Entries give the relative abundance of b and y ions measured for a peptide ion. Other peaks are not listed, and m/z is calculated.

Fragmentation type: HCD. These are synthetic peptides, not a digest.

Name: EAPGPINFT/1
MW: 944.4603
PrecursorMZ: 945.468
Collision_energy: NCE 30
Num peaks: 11
201.087 1 b2
355.161 1 b4
381.177 3 y3
494.261 1 y4
565.298 3 b6
591.314 18 y5
648.335 4 y6
679.341 2 b7
745.388 100 y7
816.425 2 y8
826.409 2 b8

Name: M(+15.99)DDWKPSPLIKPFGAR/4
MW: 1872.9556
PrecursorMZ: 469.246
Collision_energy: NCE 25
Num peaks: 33
175.119 2 y1
263.070 12 b2
274.153 35 y5(2+)
303.178 12 y3
333.543 35 y9(3+)
338.200 7 y6(2+)
346.639 3 b5(2+)
378.097 20 b3
394.742 10 y7(2+)
394.905 27 y11(3+)
395.165 2 b6(2+)
437.603 8 y12(3+)
438.681 4 b7(2+)
450.246 9 y4
451.285 18 y8(2+)
487.208 2 b8(2+)
499.629 34 y13(3+)
499.811 100 y9(2+)
537.972 34 y14(3+)
543.327 16 y10(2+)
543.750 3 b9(2+)
547.299 61 y5
564.176 8 b4
576.314 48 y15(3+)
591.853 78 y11(2+)
655.901 6 y12(2+)
675.394 11 y6
692.271 2 b5
788.478 4 y7
876.356 1 b7
901.562 1 y8
1086.492 3 b9
1199.577 1 b10

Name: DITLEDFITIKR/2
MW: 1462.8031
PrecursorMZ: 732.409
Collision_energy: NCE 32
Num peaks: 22
175.119 22 y1
229.118 62 b2
303.214 12 y2
330.166 64 b3
389.253 3 y6(2+)
416.298 10 y3
443.250 6 b4
446.766 4 y7(2+)
511.287 12 y8(2+)
517.346 38 y4
567.830 20 y9(2+)
572.293 5 b5
618.353 45 y10(2+)
630.430 27 y5
674.895 4 y11(2+)
687.320 4 b6
777.498 45 y6
834.388 3 b7
892.525 69 y7
1021.568 100 y8
1134.652 39 y9
1235.699 41 y10

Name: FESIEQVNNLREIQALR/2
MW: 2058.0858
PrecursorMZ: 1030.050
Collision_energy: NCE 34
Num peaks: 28
175.119 100 y1
277.118 48 b2
288.203 10 y2
359.240 16 y3
364.150 54 b3
477.234 5 b4
487.299 15 y4
499.809 4 y8(2+)
556.830 5 y9(2+)
600.383 29 y5
606.277 7 b5
613.852 7 y10(2+)
663.386 8 y11(2+)
727.415 67 y12(2+)
729.425 21 y6
734.336 5 b6
791.937 6 y13(2+)
833.404 4 b7
848.479 8 y14(2+)
891.995 59 y15(2+)
956.516 4 y16(2+)
1061.490 4 b9
1330.675 5 b11
1459.718 7 b12
1572.802 8 b13
1700.860 4 b14
1771.897 6 b15
1884.981 10 b16

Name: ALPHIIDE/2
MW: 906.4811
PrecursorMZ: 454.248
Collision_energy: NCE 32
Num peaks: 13
148.060 69 y1
185.128 48 b2
263.087 65 y2
282.181 2 b3
376.171 3 y3
419.240 33 b4
489.255 10 y4
532.324 39 b5
626.314 19 y5
645.408 9 b6
723.367 100 y6
760.435 7 b7
836.451 2 y7

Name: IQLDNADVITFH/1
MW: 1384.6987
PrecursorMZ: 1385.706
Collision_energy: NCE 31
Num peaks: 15
156.077 100 y1
242.150 55 b2
303.145 42 y2
355.234 14 b3
404.193 72 y3
470.261 13 b4
517.277 61 y4
616.345 22 y5
655.341 13 b6
731.372 14 y6
770.368 37 b7
802.409 7 y7
869.436 30 b8
916.452 9 y8
982.520 9 b9

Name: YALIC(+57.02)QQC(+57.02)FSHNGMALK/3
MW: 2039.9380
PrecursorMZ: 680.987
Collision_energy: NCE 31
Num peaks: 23
147.113 28 y1
235.108 100 b2
260.197 15 y2
331.234 10 y3
348.192 44 b3
461.276 4 b4
462.274 3 y4
519.296 7 y5
582.768 6 y10(2+)
633.339 16 y6
646.797 5 y11(2+)
710.827 11 y12(2+)
770.398 9 y7
790.842 90 y13(2+)
847.384 48 y14(2+)
857.430 20 y8
903.926 26 y15(2+)
939.445 7 y16(2+)
1004.498 10 y9
1037.454 7 b8
1164.529 15 y10
1420.646 5 y12
1580.677 5 y13

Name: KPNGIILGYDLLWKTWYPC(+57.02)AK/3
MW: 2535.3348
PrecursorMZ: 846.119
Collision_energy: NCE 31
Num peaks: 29
147.113 13 y1
218.150 9 y2
226.155 9 b2
238.120 5 y4(2+)
378.181 12 y3
475.233 100 y4
510.303 11 b5
527.263 10 y8(2+)
536.295 8 b10(2+)
623.388 13 b6
638.297 24 y5
733.387 9 y11(2+)
736.472 15 b7
742.419 3 b13(2+)
793.493 7 b8
824.376 13 y6
900.943 4 y14(2+)
925.424 43 y7
956.556 4 b9
1014.027 5 y16(2+)
1031.562 4 b17(2+)
1053.519 25 y8
1071.583 36 b10
1184.667 16 b11
1204.627 4 y20(2+)
1239.598 17 y9
1297.751 23 b12
1352.682 4 y10
1483.831 8 b13

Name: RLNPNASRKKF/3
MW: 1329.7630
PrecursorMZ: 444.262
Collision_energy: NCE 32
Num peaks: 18
166.086 20 y1
270.192 12 b2
294.181 5 y2
298.169 2 b5(2+)
333.208 2 y5(2+)
333.688 1 b6(2+)
368.727 2 y6(2+)
384.235 100 b3
455.254 6 b8(2+)
474.275 8 y8(2+)
481.288 2 b4
519.302 28 b9(2+)
583.349 28 b10(2+)
595.331 13 b5
665.409 18 y5
736.446 25 y6
850.489 10 y7
947.542 3 y8

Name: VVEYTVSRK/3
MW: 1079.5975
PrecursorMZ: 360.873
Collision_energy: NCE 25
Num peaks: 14
147.113 4 y1
199.144 26 b2
245.161 4 y4(2+)
295.685 18 y5(2+)
303.214 4 y2
328.187 7 b3
377.216 49 y6(2+)
390.246 72 y3
441.738 74 y7(2+)
489.314 56 y4
491.272 99 y8(2+)
590.362 100 y5
753.425 75 y6
882.468 13 y7

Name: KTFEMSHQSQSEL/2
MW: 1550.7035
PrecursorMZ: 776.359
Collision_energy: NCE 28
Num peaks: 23
132.102 3 y1
230.150 15 b2
261.145 3 y2
348.177 11 y3
476.235 7 y4
495.229 12 b8(2+)
506.261 7 b4
538.745 15 b9(2+)
563.267 9 y5
602.774 47 b10(2+)
646.290 49 b11(2+)
691.326 5 y6
710.812 100 b12(2+)
724.333 6 b6
828.385 9 y7
861.392 27 b7
915.417 16 y8
989.451 22 b8
1046.457 8 y9
1076.483 16 b9
1204.542 10 b10
1322.568 9 y11
1423.616 7 y12

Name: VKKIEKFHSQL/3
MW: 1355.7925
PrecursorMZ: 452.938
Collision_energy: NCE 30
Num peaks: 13
132.102 100 y1
228.171 29 b2
484.251 10 y4
501.274 14 y8(2+)
505.811 34 b8(2+)
549.327 28 b9(2+)
565.322 70 y9(2+)
613.356 40 b10(2+)
629.369 62 y10(2+)
631.320 14 y5
759.415 11 y6
888.457 16 y7
1001.541 15 y8